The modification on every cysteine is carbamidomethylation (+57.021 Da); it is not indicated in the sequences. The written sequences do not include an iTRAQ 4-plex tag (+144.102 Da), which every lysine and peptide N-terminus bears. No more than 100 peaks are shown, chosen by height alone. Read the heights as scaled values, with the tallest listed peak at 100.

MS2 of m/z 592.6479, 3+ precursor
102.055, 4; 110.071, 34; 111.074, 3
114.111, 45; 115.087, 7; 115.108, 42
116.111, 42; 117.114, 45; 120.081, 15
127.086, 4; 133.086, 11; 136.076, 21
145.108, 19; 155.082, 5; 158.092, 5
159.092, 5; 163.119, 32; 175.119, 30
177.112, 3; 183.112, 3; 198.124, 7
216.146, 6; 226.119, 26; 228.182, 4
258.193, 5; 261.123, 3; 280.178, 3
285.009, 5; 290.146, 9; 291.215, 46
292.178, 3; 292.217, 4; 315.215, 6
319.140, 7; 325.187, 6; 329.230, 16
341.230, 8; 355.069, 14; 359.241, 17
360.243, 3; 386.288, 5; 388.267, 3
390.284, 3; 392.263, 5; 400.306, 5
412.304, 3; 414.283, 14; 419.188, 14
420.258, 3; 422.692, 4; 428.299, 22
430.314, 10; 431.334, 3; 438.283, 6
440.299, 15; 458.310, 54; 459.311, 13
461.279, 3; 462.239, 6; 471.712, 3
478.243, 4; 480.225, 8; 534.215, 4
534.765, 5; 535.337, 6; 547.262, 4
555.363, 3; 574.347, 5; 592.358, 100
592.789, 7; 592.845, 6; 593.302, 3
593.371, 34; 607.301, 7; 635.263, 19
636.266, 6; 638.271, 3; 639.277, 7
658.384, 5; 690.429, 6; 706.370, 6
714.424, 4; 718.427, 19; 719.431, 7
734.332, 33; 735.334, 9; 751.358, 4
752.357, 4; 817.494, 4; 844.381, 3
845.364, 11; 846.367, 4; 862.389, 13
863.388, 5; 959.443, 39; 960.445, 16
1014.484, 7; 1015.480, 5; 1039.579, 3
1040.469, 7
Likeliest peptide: LTVPYVPQVTDEDR
Match confidence: firm
Calculated monoisotopic mass: 1774.9223 Da; Explained intensity: 55%; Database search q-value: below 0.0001; Protein match: Protein EFR3 homolog A (Efr3a, Q8BG67); Protein positions: 677-690; Order not fixed by the main ion series: none
Annotated peaks: 102.06 is Imm-E; 114.11 is tag reporter; 115.11 is tag reporter; 116.11 is tag reporter; 117.11 is tag reporter; 136.08 is Imm-Y; 145.11 is cleaved tag; 158.09 is y1-NH3; 175.12 is y1; 198.12 is int PQ-CO; 226.12 is int PQ; 258.19 is b1; 261.12 is int PY; 290.15 is y2; 325.19 is int VPQ; 341.23 is b2-H2O; 359.24 is b2; 360.24 is b2 13C; 419.19 is y3; 422.69 is y7-H2O(2+); 430.31 is a3; 440.30 is b3-H2O; 458.31 is b3; 459.31 is b3 13C; 471.71 is y8-NH3(2+); 480.23 is y8(2+); 534.22 is y4; 555.36 is b4; 635.26 is y5; 636.27 is y5 13C; 690.43 is a5; 718.43 is b5; 719.43 is b5 13C; 734.33 is y6; 735.33 is y6 13C; 751.36 is y13-NH3(2+); 817.49 is b6; 844.38 is y7-H2O; 845.36 is y7-NH3; 846.37 is y7-NH3 13C; 862.39 is y7; 863.39 is y7 13C; 959.44 is y8; 960.45 is y8 13C

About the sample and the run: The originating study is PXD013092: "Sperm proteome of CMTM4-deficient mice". The analysed material came from Mus musculus. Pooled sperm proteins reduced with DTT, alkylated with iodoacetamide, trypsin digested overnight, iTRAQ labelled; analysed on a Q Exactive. Peptides were generated by digestion with trypsin. Note that the instrument was Q Exactive.